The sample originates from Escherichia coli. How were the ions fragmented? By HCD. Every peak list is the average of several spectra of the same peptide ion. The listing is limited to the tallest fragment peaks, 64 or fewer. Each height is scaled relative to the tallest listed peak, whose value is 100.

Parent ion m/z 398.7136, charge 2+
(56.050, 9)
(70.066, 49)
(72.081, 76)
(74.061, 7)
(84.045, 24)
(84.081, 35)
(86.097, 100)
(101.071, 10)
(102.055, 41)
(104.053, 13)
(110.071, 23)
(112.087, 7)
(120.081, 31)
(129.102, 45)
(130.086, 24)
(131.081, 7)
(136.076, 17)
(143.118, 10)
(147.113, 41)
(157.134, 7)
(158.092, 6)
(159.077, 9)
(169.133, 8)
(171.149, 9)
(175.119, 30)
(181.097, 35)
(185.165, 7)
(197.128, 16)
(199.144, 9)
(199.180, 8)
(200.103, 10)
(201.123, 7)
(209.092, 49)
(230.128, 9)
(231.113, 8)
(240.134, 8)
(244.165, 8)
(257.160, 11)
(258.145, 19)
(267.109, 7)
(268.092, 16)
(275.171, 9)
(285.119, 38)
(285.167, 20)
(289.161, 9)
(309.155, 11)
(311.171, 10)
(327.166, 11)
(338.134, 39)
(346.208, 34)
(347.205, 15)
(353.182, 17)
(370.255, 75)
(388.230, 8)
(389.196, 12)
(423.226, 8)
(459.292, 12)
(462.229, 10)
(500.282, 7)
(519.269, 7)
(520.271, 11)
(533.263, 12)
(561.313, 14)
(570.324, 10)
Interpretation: Q[Gln->pyro-Glu]PELAQK (confidence 99%)
Calculated mass: 795.4127 Da; Protein: Thiamine-binding periplasmic protein (thiB, P31550); Protein positions: 255-261; Taxon: Escherichia coli
Peak annotations:
(56.050, 9) n/a
(70.066, 49) immonium P
(72.081, 76) n/a
(74.061, 7) n/a
(84.045, 24) a1
(84.081, 35) immonium K-NH3
(86.097, 100) immonium L/I
(101.071, 10) immonium Q
(102.055, 41) immonium E
(104.053, 13) n/a
(110.071, 23) n/a
(112.087, 7) n/a
(120.081, 31) n/a
(129.102, 45) y1-H2O
(130.086, 24) y1-NH3
(131.081, 7) n/a
(136.076, 17) n/a
(143.118, 10) n/a
(147.113, 41) y1
(157.134, 7) n/a
(158.092, 6) n/a
(159.077, 9) n/a
(169.133, 8) n/a
(171.149, 9) n/a
(175.119, 30) n/a
(181.097, 35) a2
(185.165, 7) n/a
(197.128, 16) n/a
(199.144, 9) n/a
(199.180, 8) n/a
(200.103, 10) n/a
(201.123, 7) n/a
(209.092, 49) b2
(230.128, 9) n/a
(231.113, 8) n/a
(240.134, 8) n/a
(244.165, 8) n/a
(257.160, 11) y2-H2O
(258.145, 19) y2-NH3
(267.109, 7) n/a
(268.092, 16) n/a
(275.171, 9) y2
(285.119, 38) n/a
(285.167, 20) n/a
(289.161, 9) n/a
(309.155, 11) n/a
(311.171, 10) n/a
(327.166, 11) n/a
(338.134, 39) b3
(346.208, 34) y3
(347.205, 15) n/a
(353.182, 17) n/a
(370.255, 75) n/a
(388.230, 8) n/a
(389.196, 12) n/a
(423.226, 8) n/a
(459.292, 12) y4
(462.229, 10) n/a
(500.282, 7) n/a
(519.269, 7) n/a
(520.271, 11) n/a
(533.263, 12) n/a
(561.313, 14) n/a
(570.324, 10) y5-H2O